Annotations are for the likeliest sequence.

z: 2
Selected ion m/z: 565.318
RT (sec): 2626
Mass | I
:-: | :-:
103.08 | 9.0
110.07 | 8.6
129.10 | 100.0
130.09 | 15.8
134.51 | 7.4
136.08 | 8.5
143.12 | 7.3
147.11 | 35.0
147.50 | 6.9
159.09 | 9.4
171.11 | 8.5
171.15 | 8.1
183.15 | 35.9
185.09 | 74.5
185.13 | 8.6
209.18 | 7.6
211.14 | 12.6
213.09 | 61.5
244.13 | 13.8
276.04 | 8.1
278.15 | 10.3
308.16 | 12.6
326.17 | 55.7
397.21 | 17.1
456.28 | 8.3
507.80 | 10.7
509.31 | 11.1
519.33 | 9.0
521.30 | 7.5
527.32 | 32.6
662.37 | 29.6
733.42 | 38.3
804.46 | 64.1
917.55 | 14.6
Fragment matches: y1 +K (147.11); y2 +M (278.15); y4 +KI (519.33); y6 +VD (733.42); y7 +A (804.46); y8 +L (917.55); y9²⁺ +P (507.80); b2 +DP (213.09); b3 +L (326.17); b4 +A (397.21); y1-H2O (129.10); y1-NH3 (130.09); b3-H2O (308.16); a2 (185.09); internal AV (171.11); internal PL-CO (183.15); internal LA (185.13); internal PL (211.14); internal DK (244.13); internal VDKI (456.28)
Likeliest peptide: DPLAVDKIMK - 99%
PTMs: none; Monoisotopic mass: 1128.6213 Da; Protein match: Protein S100-A10 (S100A10, P60903); Taxon: Homo sapiens; Order taken from the database: V5-D6, K7-I8

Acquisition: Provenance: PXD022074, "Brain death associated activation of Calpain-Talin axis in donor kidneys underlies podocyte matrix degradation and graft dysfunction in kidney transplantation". The sample is from Homo sapiens. Sample details: run type: fraction series; material: kidney cortex biopsy, pooled; fraction: gel slice 24. The proteins underwent trypsin digestion. The instrument used was Q Exactive HF.